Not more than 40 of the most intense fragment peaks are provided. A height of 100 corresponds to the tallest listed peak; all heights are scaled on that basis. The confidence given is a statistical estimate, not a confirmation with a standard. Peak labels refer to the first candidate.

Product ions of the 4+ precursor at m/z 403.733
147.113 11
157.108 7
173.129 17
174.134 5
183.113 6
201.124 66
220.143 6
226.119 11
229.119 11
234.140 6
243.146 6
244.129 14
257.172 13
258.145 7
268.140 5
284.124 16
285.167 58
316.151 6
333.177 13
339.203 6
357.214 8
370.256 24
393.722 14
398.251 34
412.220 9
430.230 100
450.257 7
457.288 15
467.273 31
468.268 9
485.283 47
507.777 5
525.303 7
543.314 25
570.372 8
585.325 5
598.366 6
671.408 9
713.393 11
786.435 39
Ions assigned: 147.113 is y1 +K, 333.177 is y3 +GE, 430.230 is y4 +P, 543.314 is y5 +L, 671.408 is y6 +K, 786.435 is y7 +N(deam), 393.722 is y7^2, 507.777 is y9^2 +DI, 285.167 is b2 +RQ, 398.251 is b3 +L, 485.283 is b4 +S, 243.146 is b4^2, 598.366 is b5 +L, 713.393 is b6 +D, 258.145 is y2-18, 316.151 is y3-17, 412.220 is y4-18, 525.303 is y5-18, 268.140 is b2-17, 467.273 is b4-18, 234.140 is b4-18^2, 257.172 is a2, 370.256 is a3, 457.288 is a4, 570.372 is a5, 173.129 is int. LS-28, 183.113 is int. LS-18, 201.124 is int. LS, 229.119 is int. LD, 244.129 is int. N(deam)K, 284.124 is int. PGE, 357.214 is int. IN(deam)K
Candidate sequences:
1. RQLSLDIN(deam)KLPGEK	0.99
Modified residues: deamidation on N8
Chemical formula: C70H122N20O23
Calculated mass: 1610.8992 Da
Order taken from the database: R1-Q2, G12-E13

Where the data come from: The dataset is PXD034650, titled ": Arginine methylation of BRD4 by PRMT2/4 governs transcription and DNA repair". The analysed material came from Homo sapiens. Recorded for this sample: strain: HEK293T; material: Myc-BRD4 immunoprecipitate gel band; genotype: overexpression of Myc-BRD4. Cleavage enzyme: trypsin. Fragment spectra were generated by HCD and measured on Orbitrap Fusion Lumos.